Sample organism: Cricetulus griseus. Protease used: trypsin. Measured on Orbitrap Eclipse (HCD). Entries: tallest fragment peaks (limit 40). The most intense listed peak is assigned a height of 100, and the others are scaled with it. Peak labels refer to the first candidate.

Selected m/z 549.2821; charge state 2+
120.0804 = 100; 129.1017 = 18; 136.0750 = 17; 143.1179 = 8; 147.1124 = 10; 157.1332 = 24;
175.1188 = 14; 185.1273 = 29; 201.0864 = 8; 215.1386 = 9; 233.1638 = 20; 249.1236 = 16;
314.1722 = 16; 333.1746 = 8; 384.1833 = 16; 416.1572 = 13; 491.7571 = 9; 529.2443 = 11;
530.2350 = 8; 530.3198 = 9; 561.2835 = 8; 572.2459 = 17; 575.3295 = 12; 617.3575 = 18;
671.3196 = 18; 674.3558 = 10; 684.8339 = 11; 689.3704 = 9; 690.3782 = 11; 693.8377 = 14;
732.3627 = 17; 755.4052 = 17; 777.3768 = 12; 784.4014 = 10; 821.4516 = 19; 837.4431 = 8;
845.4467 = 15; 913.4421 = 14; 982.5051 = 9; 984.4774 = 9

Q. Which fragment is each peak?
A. 384.1833 y3+, 572.2459 y5+, 671.3196 y6+, 784.4014 y7+, 913.4421 y8+, 984.4774 y9+, 185.1273 b2+, 314.1722 b3+, 157.1332 a2+

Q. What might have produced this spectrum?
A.
  LAEIVGMHDL: 99%

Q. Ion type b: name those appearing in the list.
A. b2 and b3.

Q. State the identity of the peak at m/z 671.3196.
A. The ion observed at m/z 671.3196 is y6+. It represents the last 6 residues (VGMHDL), charge 1+.

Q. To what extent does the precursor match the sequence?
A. The expected m/z is 549.2866, making the error -8.2 ppm.